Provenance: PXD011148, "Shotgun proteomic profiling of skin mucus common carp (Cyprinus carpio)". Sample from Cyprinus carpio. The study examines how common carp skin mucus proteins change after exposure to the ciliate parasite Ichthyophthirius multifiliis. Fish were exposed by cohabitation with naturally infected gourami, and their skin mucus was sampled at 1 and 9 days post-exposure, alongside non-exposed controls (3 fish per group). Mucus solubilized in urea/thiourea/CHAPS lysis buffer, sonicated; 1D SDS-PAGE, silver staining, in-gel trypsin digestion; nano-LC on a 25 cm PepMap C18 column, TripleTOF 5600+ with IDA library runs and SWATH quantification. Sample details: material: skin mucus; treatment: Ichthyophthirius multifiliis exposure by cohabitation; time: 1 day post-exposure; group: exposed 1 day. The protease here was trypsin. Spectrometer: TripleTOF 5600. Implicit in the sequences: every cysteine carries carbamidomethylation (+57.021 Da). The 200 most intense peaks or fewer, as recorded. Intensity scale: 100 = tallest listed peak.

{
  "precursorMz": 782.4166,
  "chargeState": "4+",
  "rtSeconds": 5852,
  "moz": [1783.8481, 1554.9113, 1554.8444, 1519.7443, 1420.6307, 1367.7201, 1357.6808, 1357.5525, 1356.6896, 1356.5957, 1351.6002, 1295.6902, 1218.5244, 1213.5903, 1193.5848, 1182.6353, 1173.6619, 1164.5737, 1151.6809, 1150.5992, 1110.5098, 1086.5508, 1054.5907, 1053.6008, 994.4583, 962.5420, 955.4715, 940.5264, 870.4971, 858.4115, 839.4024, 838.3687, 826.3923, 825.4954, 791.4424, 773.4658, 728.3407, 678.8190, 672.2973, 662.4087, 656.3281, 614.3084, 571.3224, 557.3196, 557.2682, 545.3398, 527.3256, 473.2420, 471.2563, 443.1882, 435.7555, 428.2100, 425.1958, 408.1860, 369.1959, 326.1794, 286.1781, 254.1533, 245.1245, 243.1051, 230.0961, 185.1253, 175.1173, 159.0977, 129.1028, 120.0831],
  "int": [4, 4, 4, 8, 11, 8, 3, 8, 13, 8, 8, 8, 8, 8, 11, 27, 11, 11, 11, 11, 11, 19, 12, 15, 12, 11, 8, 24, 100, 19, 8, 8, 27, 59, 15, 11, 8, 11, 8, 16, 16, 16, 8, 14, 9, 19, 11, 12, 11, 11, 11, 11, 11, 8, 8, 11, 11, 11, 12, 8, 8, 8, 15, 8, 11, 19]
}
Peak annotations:
175.1173  y1
435.7555  y8 2+
527.3256  y5-H2O
545.3398  y5
773.4658  y7
870.4971  y8
940.5264  y18 2+
1150.5992  b10
1151.6809  y11
Top candidate: AYYNILNQVAPKGDEEGIPAIPIDISGIR
Conf.: probable, 90%
Modified residues: none | Calculated monoisotopic mass: 3125.6397 Da | Cleavages seen: 7 of 28 | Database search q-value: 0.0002 | Observed mass: 3125.637 Da | Order taken from the database: A1-A10, K12-I18, P19-I21, I23-D24, I25-I28